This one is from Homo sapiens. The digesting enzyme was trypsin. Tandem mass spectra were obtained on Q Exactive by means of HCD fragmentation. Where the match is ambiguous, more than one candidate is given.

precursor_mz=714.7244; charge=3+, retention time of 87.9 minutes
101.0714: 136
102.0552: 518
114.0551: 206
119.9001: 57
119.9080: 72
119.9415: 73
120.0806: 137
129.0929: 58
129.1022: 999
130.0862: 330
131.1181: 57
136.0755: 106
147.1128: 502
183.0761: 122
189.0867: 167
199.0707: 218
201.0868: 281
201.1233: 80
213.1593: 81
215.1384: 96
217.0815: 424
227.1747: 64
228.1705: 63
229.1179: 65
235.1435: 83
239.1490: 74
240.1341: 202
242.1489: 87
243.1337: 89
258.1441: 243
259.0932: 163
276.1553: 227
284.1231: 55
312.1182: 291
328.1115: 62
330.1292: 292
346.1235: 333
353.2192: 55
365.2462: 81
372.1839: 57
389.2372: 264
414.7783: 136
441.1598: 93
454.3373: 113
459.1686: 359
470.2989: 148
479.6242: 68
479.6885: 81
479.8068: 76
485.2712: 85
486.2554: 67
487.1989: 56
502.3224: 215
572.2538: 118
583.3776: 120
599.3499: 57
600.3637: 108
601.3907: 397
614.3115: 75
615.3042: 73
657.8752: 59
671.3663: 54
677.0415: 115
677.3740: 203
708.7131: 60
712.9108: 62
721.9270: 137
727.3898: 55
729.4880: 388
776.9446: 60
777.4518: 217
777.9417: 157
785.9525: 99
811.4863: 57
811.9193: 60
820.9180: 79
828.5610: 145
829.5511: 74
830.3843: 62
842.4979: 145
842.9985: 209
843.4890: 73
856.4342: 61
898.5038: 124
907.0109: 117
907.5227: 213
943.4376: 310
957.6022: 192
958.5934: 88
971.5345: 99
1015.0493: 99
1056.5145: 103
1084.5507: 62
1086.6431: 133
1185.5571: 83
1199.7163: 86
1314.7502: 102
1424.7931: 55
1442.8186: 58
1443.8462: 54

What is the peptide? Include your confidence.
[Acetyl]-ASEELQKDLEEVKVLLEK [high]

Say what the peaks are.
147.1128 y1+ | 276.1553 y2+ | 389.2372 y3+ | 502.3224 y4+ | 601.3907 y5+ | 729.4880 y6+ | 365.2462 y6++ | 828.5610 y7+ | 414.7783 y7++ | 957.6022 y8+ | 1086.6431 y9+ | 1199.7163 y10+ | 600.3637 y10++ | 1314.7502 y11+ | 657.8752 y11++ | 1442.8186 y12+ | 721.9270 y12++ | 785.9525 y13++ | 842.4979 y14++ | 907.0109 y15++ | 971.5345 y16++ | 1015.0493 y17++ | 677.0415 y17+++ | 114.0551 b1+ | 201.0868 b2+ | 330.1292 b3+ | 459.1686 b4+ | 572.2538 b5+ | 943.4376 b8+ | 1056.5145 b9+ | 1185.5571 b10+ | 820.9180 b14++ | 129.1022 y1-H2O+ | 130.0862 y1-NH3+ | 258.1441 y2-H2O+ | 583.3776 y5-H2O+ | 470.2989 y8-H2O++ | 712.9108 y12-H2O++ | 776.9446 y13-H2O++ | 777.4518 y13-NH3++ | 898.5038 y15-NH3++ | 183.0761 b2-H2O+ | 312.1182 b3-H2O+ | 441.1598 b4-H2O+ | 811.9193 b14-H2O++ | 708.7131 prec-H2O+++ | 189.0867 int. SE-CO | 199.0707 int. SE-H2O | 201.1233 int. DL-CO | 213.1593 int. VL | 215.1384 int. EL-CO | 217.0815 int. SE | 227.1747 int. LL | 228.1705 int. VK | 229.1179 int. DL | 242.1489 int. LQ | 243.1337 int. EL | 259.0932 int. EE | 328.1115 int. SEE-H2O | 346.1235 int. SEE | 372.1839 int. QKD | 454.3373 int. KVLL | 485.2712 int. LQKD | 486.2554 int. KDLE | 487.1989 int. DLEE | 101.0714 Imm-Q | 102.0552 Imm-E | 677.3740 y17+++ 13C | 842.9985 y14++ 13C